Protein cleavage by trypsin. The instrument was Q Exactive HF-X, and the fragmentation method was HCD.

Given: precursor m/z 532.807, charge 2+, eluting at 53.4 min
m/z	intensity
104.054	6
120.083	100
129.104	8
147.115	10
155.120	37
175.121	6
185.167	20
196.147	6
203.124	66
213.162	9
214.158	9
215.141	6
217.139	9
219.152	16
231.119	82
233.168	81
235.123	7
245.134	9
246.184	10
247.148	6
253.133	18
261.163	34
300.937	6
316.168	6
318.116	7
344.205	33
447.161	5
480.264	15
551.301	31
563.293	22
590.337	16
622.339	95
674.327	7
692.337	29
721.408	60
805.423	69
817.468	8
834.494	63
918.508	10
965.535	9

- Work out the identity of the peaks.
  y(1) +R at 175.121 | y(4) +FTG at 480.264 | y(5) +A at 551.301 | y(6) +A at 622.339 | y(7) +V at 721.408 | y(8) +L at 834.494 | y(9) +M at 965.535 | b(2) +VM at 231.119 | b(3) +L at 344.205 | y(3)-17 at 316.168 | y(8)-17 at 817.468 | a(2) at 203.124 | internal LV-28 at 185.167 | internal LV at 213.162 | internal ML-28 at 217.139 | internal ML at 245.134 | imm M at 104.054 | imm F at 120.083

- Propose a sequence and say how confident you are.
  VMLVAAFTGR (almost certain, 99%)

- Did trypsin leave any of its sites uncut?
  Zero missed sites.

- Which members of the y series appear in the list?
  y1, y4, y5, y6, y7, y8 and y9.

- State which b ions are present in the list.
  b2 and b3.

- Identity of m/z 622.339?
  The m/z 622.339 peak is y(6), meaning the last 6 residues (AAFTGR), charge 1+.